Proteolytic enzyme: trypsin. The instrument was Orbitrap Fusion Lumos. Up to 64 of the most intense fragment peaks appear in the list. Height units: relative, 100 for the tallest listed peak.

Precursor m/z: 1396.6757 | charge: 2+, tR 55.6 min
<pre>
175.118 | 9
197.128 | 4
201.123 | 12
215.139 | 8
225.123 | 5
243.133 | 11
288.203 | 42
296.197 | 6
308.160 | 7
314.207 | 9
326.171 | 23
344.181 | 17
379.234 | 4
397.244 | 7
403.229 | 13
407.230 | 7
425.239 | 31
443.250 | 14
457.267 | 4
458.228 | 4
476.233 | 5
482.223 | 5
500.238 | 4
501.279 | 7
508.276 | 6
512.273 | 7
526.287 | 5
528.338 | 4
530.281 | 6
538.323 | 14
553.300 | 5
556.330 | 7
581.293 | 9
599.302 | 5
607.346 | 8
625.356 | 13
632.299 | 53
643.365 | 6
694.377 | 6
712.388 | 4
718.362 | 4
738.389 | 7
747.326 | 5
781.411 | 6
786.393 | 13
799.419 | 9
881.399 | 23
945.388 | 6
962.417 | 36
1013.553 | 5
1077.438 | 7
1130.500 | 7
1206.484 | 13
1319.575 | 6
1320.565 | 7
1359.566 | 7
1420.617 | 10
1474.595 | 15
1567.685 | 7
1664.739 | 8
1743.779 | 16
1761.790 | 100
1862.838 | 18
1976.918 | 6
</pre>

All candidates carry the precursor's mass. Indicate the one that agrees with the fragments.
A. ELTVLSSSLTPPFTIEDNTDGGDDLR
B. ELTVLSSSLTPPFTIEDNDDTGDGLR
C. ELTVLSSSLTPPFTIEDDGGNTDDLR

A: ELTVLSSSLTPPFTIEDNTDGGDDLR.

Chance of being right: 99%
Fragment ions:
1761.790	y16
632.299	y6
288.203	y2
962.417	y9
425.239	b4-H2O
326.171	b3-H2O
881.399	y16++
1862.838	y17
344.181	b3
1743.779	y16-H2O
443.250	b4
538.323	b5-H2O
1206.484	y11
403.229	y3
625.356	b6-H2O
201.123	int(TV)
243.133	b2
1420.617	y13
175.118	y1
799.419	b8-H2O
314.207	int(LTV)
1664.739	y15
215.139	a2
1567.685	y14
1077.438	y10
556.330	b5
296.197	int(LTV-H2O)
643.365	b6
1319.575	y12
945.388	y9-NH3
1013.553	b10-H2O
747.326	y7
225.123	b2-H2O
712.388	b7-H2O
528.338	a5